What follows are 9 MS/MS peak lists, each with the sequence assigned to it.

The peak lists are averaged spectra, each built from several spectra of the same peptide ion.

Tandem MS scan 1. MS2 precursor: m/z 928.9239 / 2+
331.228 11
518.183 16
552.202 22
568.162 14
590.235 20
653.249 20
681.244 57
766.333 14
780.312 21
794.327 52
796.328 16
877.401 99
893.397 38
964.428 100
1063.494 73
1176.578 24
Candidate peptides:
1) IEDC[+57.0215]YIVSGDDC[+57.0215]VAIK - 0.90
Matched intensity: 90%; Backbone bonds with an ion: 6 of 15
Matched peaks:
m/z 331.228: y_3
m/z 518.183: b_4
m/z 552.202: internal DC[+57.0215]YI
m/z 568.162: internal EDC[+57.0215]Y
m/z 653.249: a_5
m/z 681.244: b_5
m/z 766.333: a_6
m/z 794.327: b_6
m/z 877.401: y_8
m/z 893.397: b_7
m/z 964.428: y_9
m/z 1063.494: y_10
m/z 1176.578: y_11

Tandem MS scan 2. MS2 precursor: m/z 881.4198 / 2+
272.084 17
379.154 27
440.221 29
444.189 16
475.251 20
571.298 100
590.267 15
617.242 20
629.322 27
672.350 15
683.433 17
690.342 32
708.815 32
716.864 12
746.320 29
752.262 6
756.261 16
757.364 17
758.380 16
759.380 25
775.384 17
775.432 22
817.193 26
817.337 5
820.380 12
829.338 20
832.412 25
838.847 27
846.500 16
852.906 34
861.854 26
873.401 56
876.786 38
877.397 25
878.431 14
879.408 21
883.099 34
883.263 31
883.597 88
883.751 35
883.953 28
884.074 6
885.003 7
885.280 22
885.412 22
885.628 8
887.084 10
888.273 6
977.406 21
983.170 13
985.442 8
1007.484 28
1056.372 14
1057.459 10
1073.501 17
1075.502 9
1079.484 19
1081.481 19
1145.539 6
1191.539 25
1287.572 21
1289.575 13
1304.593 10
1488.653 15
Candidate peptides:
1) KAEELGEQGMVDEAQK - 0.99
Matched intensity: 26%; Backbone bonds with an ion: 10 of 15
Matched peaks:
m/z 440.221: b_4-H2O
m/z 475.251: y_4
m/z 571.298: b_5
m/z 590.267: y_5
m/z 708.815: b_13++
m/z 757.364: b_7
m/z 758.380: b_7 isotope
m/z 817.337: y_15++
m/z 820.380: y_7
m/z 877.397: y_8
m/z 885.412: b_8
m/z 1073.501: b_10
m/z 1191.539: y_11
m/z 1287.572: b_12
m/z 1304.593: y_12

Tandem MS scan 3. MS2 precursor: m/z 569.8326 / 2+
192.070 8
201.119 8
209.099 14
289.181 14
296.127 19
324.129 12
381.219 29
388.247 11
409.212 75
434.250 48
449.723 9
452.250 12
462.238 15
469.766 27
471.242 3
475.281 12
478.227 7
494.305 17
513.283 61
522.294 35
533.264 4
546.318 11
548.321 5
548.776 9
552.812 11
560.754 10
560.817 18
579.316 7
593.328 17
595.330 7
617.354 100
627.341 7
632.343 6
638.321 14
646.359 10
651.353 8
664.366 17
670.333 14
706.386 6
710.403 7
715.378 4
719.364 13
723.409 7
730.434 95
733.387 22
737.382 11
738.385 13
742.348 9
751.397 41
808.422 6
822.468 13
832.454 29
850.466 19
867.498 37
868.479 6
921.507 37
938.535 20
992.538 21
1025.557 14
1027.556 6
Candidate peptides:
1) ISAHIAASVAAK - 0.99
Matched intensity: 79%; Backbone bonds with an ion: 11 of 11
Matched peaks:
m/z 201.119: b_2
m/z 209.099: internal AH
m/z 289.181: y_3
m/z 296.127: internal SAH
m/z 381.219: a_4
m/z 388.247: y_4
m/z 409.212: b_4
m/z 434.250: y_9++
m/z 452.250: b_10-H2O++
m/z 469.766: y_10++
m/z 475.281: y_5
m/z 494.305: a_5
m/z 513.283: y_11++
m/z 522.294: b_5
m/z 546.318: y_6
m/z 560.817: parent-H2O++
m/z 593.328: b_6
m/z 617.354: y_7
m/z 646.359: b_7-H2O
m/z 664.366: b_7
m/z 723.409: a_8
m/z 730.434: y_8
m/z 733.387: b_8-H2O
m/z 751.397: b_8
m/z 822.468: a_9
m/z 832.454: b_9-H2O
m/z 850.466: b_9
m/z 867.498: y_9
m/z 921.507: b_10
m/z 938.535: y_10
m/z 992.538: b_11
m/z 1025.557: y_11

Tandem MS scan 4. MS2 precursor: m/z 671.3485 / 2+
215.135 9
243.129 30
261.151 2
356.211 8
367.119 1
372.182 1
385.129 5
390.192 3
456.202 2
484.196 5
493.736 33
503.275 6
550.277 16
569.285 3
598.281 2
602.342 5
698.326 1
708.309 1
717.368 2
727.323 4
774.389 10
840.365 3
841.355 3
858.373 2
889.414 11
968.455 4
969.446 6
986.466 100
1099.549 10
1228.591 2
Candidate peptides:
1) LEIPDGDVLENK - 0.99
Matched intensity: 92%; Backbone bonds with an ion: 10 of 11
Matched peaks:
m/z 215.135: a_2
m/z 243.129: b_2
m/z 261.151: y_2
m/z 356.211: b_3
m/z 372.182: y_3-H2O
m/z 385.129: internal PDGD
m/z 390.192: y_3
m/z 484.196: internal PDGDV
m/z 493.736: y_9++
m/z 503.275: y_4
m/z 550.277: y_10++
m/z 602.342: y_5
m/z 717.368: y_6
m/z 774.389: y_7
m/z 889.414: y_8
m/z 968.455: y_9-H2O
m/z 969.446: y_9-NH3
m/z 986.466: y_9
m/z 1099.549: y_10
m/z 1228.591: y_11

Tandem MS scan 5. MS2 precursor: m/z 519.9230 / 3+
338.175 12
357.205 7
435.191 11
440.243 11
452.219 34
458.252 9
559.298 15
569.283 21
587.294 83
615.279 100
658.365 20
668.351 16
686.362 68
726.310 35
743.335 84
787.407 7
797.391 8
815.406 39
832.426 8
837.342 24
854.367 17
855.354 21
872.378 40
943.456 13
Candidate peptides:
1) KLDTEVEQYNYR - 0.99
Matched intensity: 95%; Backbone bonds with an ion: 8 of 11
Matched peaks:
m/z 338.175: y_2
m/z 357.205: b_3
m/z 435.191: y_3-NH3
m/z 440.243: b_4-H2O
m/z 452.219: y_3
m/z 458.252: b_4
m/z 559.298: a_5
m/z 569.283: b_5-H2O
m/z 587.294: b_5
m/z 615.279: y_4
m/z 658.365: a_6
m/z 668.351: b_6-H2O
m/z 686.362: b_6
m/z 726.310: y_5-NH3
m/z 743.335: y_5
m/z 787.407: a_7
m/z 797.391: b_7-H2O
m/z 815.406: b_7
m/z 854.367: y_6-H2O
m/z 855.354: y_6-NH3
m/z 872.378: y_6
m/z 943.456: b_8

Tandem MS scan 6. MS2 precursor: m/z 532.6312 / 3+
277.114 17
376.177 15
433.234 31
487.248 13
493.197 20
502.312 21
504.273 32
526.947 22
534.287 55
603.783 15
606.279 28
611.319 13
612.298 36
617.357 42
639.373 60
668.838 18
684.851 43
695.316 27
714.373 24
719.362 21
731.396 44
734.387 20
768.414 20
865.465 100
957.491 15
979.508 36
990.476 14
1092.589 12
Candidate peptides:
1) KVFEINPEHEIIK - 0.99
Matched intensity: 88%; Backbone bonds with an ion: 11 of 12
Matched peaks:
m/z 277.114: internal FE
m/z 376.177: internal VFE
m/z 433.234: y_7++
m/z 487.248: b_4-NH3
m/z 493.197: internal PEHE
m/z 502.312: y_4
m/z 504.273: b_4
m/z 526.947: parent-NH3+++
m/z 603.783: b_10-NH3++
m/z 606.279: internal PEHEI
m/z 611.319: y_10++
m/z 612.298: b_10++
m/z 617.357: b_5
m/z 639.373: y_5
m/z 668.838: b_11++
m/z 684.851: y_11++
m/z 714.373: b_6-NH3
m/z 719.362: internal PEHEII
m/z 731.396: b_6
m/z 734.387: y_12++
m/z 768.414: y_6
m/z 865.465: y_7
m/z 957.491: b_8
m/z 979.508: y_8
m/z 1092.589: y_9

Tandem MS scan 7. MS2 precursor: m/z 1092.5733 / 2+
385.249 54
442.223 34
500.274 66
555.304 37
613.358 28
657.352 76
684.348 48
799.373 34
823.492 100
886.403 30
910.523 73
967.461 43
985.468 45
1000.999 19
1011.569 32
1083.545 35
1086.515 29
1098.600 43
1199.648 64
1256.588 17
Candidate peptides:
1) IAEQLEDSVTSTSPLLDPLR - 0.99
Matched intensity: 90%; Backbone bonds with an ion: 13 of 19
Matched peaks:
m/z 385.249: y_3
m/z 442.223: b_4
m/z 500.274: y_4
m/z 555.304: b_5
m/z 613.358: y_5
m/z 684.348: b_6
m/z 799.373: b_7
m/z 823.492: y_7
m/z 886.403: b_8
m/z 910.523: y_8
m/z 967.461: b_9-H2O
m/z 985.468: b_9
m/z 1011.569: y_9
m/z 1083.545: parent-H2O++
m/z 1086.515: b_10
m/z 1098.600: y_10
m/z 1199.648: y_11
m/z 1256.588: b_12-H2O

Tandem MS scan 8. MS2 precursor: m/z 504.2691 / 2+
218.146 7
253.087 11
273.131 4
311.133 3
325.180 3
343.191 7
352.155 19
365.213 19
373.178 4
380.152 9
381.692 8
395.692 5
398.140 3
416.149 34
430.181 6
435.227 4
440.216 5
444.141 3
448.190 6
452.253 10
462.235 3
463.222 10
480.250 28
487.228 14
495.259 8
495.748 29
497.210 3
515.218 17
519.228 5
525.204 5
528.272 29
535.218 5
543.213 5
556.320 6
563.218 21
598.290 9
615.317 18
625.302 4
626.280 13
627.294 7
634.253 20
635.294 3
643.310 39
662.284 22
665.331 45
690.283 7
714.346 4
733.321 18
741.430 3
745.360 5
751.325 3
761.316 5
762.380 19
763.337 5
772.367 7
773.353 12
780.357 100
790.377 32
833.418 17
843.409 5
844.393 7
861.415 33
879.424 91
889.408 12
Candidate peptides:
1) KVDHYFAK - 0.99
Matched intensity: 79%; Backbone bonds with an ion: 7 of 7
Matched peaks:
m/z 218.146: y_2
m/z 253.087: internal DH
m/z 311.133: internal YF
m/z 325.180: b_3-H2O
m/z 343.191: b_3
m/z 352.155: internal VDH
m/z 365.213: y_3
m/z 395.692: b_6++
m/z 416.149: internal DHY
m/z 440.216: y_7++
m/z 448.190: internal HYF
m/z 452.253: a_4
m/z 462.235: b_4-H2O
m/z 463.222: b_4-NH3
m/z 480.250: b_4
m/z 495.259: parent-H2O++
m/z 495.748: parent-NH3++
m/z 515.218: internal VDHY
m/z 519.228: internal HYFA
m/z 528.272: y_4
m/z 563.218: internal DHYF
m/z 615.317: a_5
m/z 625.302: b_5-H2O
m/z 626.280: b_5-NH3
m/z 627.294: b_5-NH3 isotope
m/z 643.310: b_5
m/z 665.331: y_5
m/z 762.380: a_6
m/z 763.337: y_6-NH3
m/z 772.367: b_6-H2O
m/z 773.353: b_6-NH3
m/z 780.357: y_6
m/z 790.377: b_6
m/z 833.418: a_7
m/z 843.409: b_7-H2O
m/z 844.393: b_7-NH3
m/z 861.415: b_7
m/z 879.424: y_7

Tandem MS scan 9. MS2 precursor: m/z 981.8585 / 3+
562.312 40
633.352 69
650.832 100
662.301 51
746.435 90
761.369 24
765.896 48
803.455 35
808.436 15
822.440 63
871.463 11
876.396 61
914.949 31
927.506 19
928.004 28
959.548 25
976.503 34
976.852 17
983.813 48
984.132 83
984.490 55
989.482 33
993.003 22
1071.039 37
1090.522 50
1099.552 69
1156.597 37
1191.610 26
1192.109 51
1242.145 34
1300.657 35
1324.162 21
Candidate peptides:
1) LALYTALGGVRPSAC[+57.0215]LPITIDVGTNNEK - 0.99
Matched intensity: 81%; Backbone bonds with an ion: 14 of 27
Matched peaks:
m/z 562.312: b_5
m/z 633.352: b_6
m/z 650.832: y_12++
m/z 662.301: y_6
m/z 746.435: b_7
m/z 761.369: y_7
m/z 765.896: b_15++
m/z 803.455: b_8
m/z 822.440: b_16++
m/z 876.396: y_8
m/z 914.949: y_17++
m/z 927.506: b_18++
m/z 928.004: b_18++ isotope
m/z 959.548: b_10
m/z 984.490: y_18-NH3++
m/z 989.482: y_9
m/z 993.003: y_18++
m/z 1071.039: y_20++
m/z 1090.522: y_10
m/z 1099.552: y_21++
m/z 1191.610: y_23++
m/z 1192.109: y_23++ isotope
m/z 1242.145: y_24++
m/z 1300.657: y_12

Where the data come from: Derived from Zea mays. Dissociation method: CID.